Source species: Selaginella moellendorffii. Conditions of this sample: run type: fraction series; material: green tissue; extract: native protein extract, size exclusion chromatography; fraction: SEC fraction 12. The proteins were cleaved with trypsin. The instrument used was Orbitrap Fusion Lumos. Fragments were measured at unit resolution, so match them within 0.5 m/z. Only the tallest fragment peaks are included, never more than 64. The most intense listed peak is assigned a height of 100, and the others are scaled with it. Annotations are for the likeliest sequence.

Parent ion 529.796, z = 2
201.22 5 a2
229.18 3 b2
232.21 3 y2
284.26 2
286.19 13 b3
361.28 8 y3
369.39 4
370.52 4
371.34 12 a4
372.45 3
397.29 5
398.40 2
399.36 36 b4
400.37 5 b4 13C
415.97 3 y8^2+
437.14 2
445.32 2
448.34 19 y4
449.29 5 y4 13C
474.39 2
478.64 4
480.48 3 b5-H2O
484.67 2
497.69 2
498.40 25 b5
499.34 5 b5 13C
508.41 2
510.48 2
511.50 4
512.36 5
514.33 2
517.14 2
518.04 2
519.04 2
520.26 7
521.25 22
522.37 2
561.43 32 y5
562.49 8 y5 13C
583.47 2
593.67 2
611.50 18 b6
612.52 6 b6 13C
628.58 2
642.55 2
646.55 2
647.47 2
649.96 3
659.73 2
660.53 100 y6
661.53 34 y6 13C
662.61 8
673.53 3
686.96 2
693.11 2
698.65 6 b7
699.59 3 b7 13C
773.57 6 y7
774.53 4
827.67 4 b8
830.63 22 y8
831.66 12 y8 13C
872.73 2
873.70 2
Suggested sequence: DLGIVLSEGR (high)
Theoretical neutral mass: 1057.5768 Da
Matched intensity: 76%
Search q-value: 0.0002